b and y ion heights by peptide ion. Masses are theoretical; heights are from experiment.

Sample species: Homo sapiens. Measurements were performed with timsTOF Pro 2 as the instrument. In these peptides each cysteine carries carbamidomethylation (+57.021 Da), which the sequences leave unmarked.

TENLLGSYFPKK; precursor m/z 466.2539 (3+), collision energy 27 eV
231.098,316 (b(2))
345.140,999 (b(3))
372.261,974 (y(3))
413.727,444 (y(7)^2)
458.225,287 (b(4))
470.269,278 (y(8)^2)
519.329,153 (y(4))
583.832,262 (y(10)^2)
682.392,204 (y(5))
715.362,93 (b(7))
769.424,415 (y(6))
826.446,319 (y(7))
939.530,252 (y(8))

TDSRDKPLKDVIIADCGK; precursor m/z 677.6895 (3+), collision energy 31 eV
217.082,148 (b(2))
364.165,164 (y(3))
457.241,148 (b(8)^2)
460.215,143 (b(4))
479.192,250 (y(4))
521.288,771 (b(9)^2)
550.229,315 (y(5))
559.797,48 (y(10)^2)
575.242,235 (b(5))
578.801,424 (b(10)^2)
628.336,371 (b(11)^2)
663.313,366 (y(6))
664.866,85 (y(12)^2)
684.878,999 (b(12)^2)
703.337,164 (b(6))
728.913,195 (y(13)^2)
741.420,56 (b(13)^2)
776.397,222 (y(7))
776.938,115 (b(14)^2)
786.427,113 (y(14)^2)
800.390,181 (b(7))
834.452,401 (b(15)^2)
875.466,250 (y(8))
907.993,168 (y(16)^2)
913.474,155 (b(8))
914.467,173 (b(16)^2)
942.978,126 (b(17)^2)
990.492,307 (y(9))
1041.569,153 (b(9))
1118.587,92 (y(10))
1156.596,95 (b(10))

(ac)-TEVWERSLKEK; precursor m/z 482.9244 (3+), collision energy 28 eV
276.155,582 (y(2))
404.250,527 (y(3))
465.719,920 (b(7)^2)
517.334,999 (y(4))
538.298,959 (y(8)^2)
587.833,873 (y(9)^2)
650.830,991 (b(10)^2)
652.354,527 (y(10)^2)
760.468,779 (y(6))
930.432,488 (b(7))
1043.516,598 (b(8))

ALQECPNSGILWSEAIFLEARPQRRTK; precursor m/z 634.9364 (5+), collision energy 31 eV
442.230,349 (b(4))
602.260,511 (b(5))
627.873,427 (y(10)^2)
701.407,734 (y(11)^2)
757.949,668 (y(12)^2)
785.474,319 (y(6))
793.468,602 (y(13)^2)
813.356,307 (b(7))
857.989,716 (y(14)^2)
901.505,999 (y(15)^2)
957.409,668 (b(9))
994.545,596 (y(16)^2)
1051.087,800 (y(17)^2)
1070.494,560 (b(10))
1107.629,223 (y(18)^2)
1183.578,120 (b(11))

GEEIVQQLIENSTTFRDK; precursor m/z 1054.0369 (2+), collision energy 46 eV
429.198,920 (b(4))
656.325,298 (b(6))
666.357,447 (y(5))
897.468,999 (b(8))
1010.552,570 (b(9))
1097.522,552 (y(9))
1210.606,272 (y(10))
1451.749,359 (y(12))
1542.765,464 (b(14))
1579.807,622 (y(13))

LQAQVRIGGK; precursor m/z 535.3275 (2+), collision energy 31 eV
242.150,165 (b(2))
261.156,71 (y(3))
313.187,50 (b(3))
374.240,75 (y(4))
441.246,108 (b(4))
530.341,125 (y(5))
540.314,50 (b(5))
629.409,128 (y(6))
696.415,84 (b(6))
757.468,390 (y(7))
809.499,48 (b(7))
828.505,999 (y(8))
866.521,53 (b(8))
923.542,25 (b(9))
956.564,118 (y(9))

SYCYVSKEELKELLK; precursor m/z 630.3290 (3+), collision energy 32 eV
260.197,287 (y(2))
372.255,373 (y(6)^2)
373.281,224 (y(3))
411.133,235 (b(3))
501.298,350 (y(8)^2)
502.324,187 (y(4))
574.197,281 (b(4))
608.861,413 (y(10)^2)
630.419,178 (y(5))
658.395,445 (y(11)^2)
673.265,304 (b(5))
739.927,678 (y(12)^2)
743.503,195 (y(6))
819.942,999 (y(13)^2)
871.937,287 (b(14)^2)
872.545,184 (y(7))
901.474,402 (y(14)^2)
1001.588,118 (y(8))
1129.683,89 (y(9))
1146.477,126 (b(9))
1216.715,195 (y(10))
1315.783,89 (y(11))

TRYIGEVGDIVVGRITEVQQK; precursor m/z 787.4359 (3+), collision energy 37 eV
403.230,692 (y(3))
501.291,865 (y(8)^2)
602.322,558 (b(11)^2)
680.367,335 (b(13)^2)
685.412,999 (y(12)^2)
771.436,296 (y(14)^2)
819.436,380 (b(7))
930.005,547 (b(17)^2)
979.539,826 (b(18)^2)
991.484,301 (b(9))
1052.076,380 (y(19)^2)
1058.595,368 (y(9))
1104.568,419 (b(10))
1203.637,458 (b(11))

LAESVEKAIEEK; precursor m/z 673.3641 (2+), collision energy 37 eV
276.155,500 (y(2))
314.171,333 (b(3))
401.203,455 (b(4))
405.198,716 (y(3))
589.319,300 (y(5))
757.409,422 (b(7))
828.446,566 (b(8))
846.457,588 (y(7))
945.525,999 (y(8))
1032.557,627 (y(9))
1070.573,383 (b(10))
1161.600,272 (y(10))
1232.637,255 (y(11))

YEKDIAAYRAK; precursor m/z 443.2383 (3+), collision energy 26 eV
268.621,170 (b(4)^2)
269.161,162 (y(4)^2)
293.113,110 (b(2))
304.679,125 (y(5)^2)
340.198,301 (y(6)^2)
360.682,223 (b(6)^2)
374.251,192 (y(3))
396.200,146 (b(7)^2)
396.740,168 (y(7)^2)
421.208,74 (b(3))
454.253,166 (y(8)^2)
518.301,191 (y(9)^2)
536.235,780 (b(4))
537.314,344 (y(4))
555.783,74 (b(9)^2)
582.822,252 (y(10)^2)
591.301,36 (b(10)^2)
608.352,999 (y(5))
649.319,221 (b(5))
679.389,965 (y(6))
720.356,164 (b(6))
791.393,188 (b(7))
792.473,127 (y(7))
907.500,341 (y(8))
1035.595,33 (y(9))

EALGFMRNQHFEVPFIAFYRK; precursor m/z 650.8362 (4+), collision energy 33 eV
399.237,479 (y(6)^2)
460.226,326 (b(8)^2)
466.277,241 (y(3))
521.298,489 (y(8)^2)
592.785,384 (b(10)^2)
613.346,540 (y(4))
684.383,999 (y(5))
730.841,34 (b(12)^2)
777.417,228 (y(12)^2)
780.375,428 (b(13)^2)
797.467,438 (y(6))
828.901,166 (b(14)^2)
841.446,394 (y(13)^2)
902.435,466 (b(15)^2)
1041.588,530 (y(8))

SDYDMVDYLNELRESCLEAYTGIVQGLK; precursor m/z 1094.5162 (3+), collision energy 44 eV
317.218,884 (y(3))
366.130,307 (b(3))
445.277,608 (y(4))
481.157,429 (b(4))
489.785,608 (y(9)^2)
525.303,455 (y(10)^2)
544.345,679 (y(5))
612.197,493 (b(5))
711.265,365 (b(6))
714.451,275 (y(7))
815.499,282 (y(8))
826.292,743 (b(7))
834.419,506 (y(15)^2)
872.380,685 (b(14)^2)
915.896,653 (b(15)^2)
969.012,621 (y(17)^2)
978.562,589 (y(9))
989.356,909 (b(8))
995.911,999 (b(16)^2)
1049.599,512 (y(10))
1052.453,551 (b(17)^2)
1090.554,672 (y(19)^2)
1102.440,288 (b(9))
1116.975,333 (b(18)^2)
1147.096,762 (y(20)^2)
1152.493,416 (b(19)^2)
1178.642,692 (y(11))
1228.628,577 (y(21)^2)
1234.025,628 (b(20)^2)
1286.142,794 (y(22)^2)
1291.726,320 (y(12))
1335.676,512 (y(23)^2)
1345.525,397 (b(11))
1451.756,570 (y(13))
1458.709,596 (y(25)^2)
1568.218,429 (b(27)^2)
1614.710,147 (b(13))

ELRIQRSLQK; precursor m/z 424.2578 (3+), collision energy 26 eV
275.171,999 (y(2))
388.255,435 (y(3))
398.743,446 (b(6)^2)
399.235,351 (b(3))
436.769,479 (y(7)^2)
442.259,424 (b(7)^2)
475.287,472 (y(4))
498.801,534 (b(8)^2)
562.830,187 (b(9)^2)
571.362,432 (y(9)^2)
631.389,238 (y(5))
640.378,322 (b(5))
759.447,293 (y(6))
872.531,220 (y(7))